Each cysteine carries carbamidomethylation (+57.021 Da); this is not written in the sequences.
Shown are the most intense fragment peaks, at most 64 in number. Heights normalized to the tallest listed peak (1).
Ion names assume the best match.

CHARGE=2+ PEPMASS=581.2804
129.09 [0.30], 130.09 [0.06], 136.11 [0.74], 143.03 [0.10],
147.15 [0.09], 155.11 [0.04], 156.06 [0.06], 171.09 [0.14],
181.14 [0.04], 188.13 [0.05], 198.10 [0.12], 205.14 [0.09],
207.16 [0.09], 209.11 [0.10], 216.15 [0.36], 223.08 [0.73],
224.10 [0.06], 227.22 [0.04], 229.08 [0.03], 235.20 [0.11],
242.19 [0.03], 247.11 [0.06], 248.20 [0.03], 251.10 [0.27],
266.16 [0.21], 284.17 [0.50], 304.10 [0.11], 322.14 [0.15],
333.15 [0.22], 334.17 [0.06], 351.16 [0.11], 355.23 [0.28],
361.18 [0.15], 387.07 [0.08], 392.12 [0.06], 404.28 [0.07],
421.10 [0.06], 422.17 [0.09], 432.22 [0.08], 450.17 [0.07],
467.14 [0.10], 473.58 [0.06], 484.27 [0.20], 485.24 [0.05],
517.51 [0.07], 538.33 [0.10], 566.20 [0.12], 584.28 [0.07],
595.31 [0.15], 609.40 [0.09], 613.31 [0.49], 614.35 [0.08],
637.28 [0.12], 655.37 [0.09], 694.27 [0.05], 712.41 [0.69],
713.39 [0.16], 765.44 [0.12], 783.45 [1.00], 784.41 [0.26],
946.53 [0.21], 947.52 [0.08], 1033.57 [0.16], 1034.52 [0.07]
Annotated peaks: 147.15 y1; 284.17 y2; 355.23 y3; 484.27 y4; 613.31 y5; 712.41 y6; 783.45 y7; 946.53 y8; 1033.57 y9; 517.51 y9++; 129.09 b2; 216.15 b3; 450.17 b5; 266.16 y2-H2O; 595.31 y5-H2O; 765.44 y7-H2O; 198.10 b3-H2O; 361.18 b4-H2O; 432.22 b5-H2O; 188.13 a3; 351.16 a4; 136.11 Y immonium; 485.24 y4 13C; 614.35 y5 13C; 713.39 y6 13C; 784.41 y7 13C; 947.52 y8 13C; 1034.52 y9 13C
Leading candidate: GASYAVEEAHK (near certain)
Modified residues: none
Molecular formula: C50H76N14O18
Matched intensity: 64%
Cleavages seen: 9 of 10
Observed mass: 1160.546 Da
Residues whose order the peaks leave open: G1-A2

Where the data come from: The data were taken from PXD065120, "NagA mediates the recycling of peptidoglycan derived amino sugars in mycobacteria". The sample derives from Mycolicibacterium smegmatis. Recorded for this sample: material: whole cells; medium: Middlebrook 7H9; time: mid-exponential phase (OD600 0.8); genotype: nagA deletion mutant. Digest: trypsin. For these measurements the instrument was Orbitrap Fusion. MS2 resolution: low (0.5 m/z tolerance).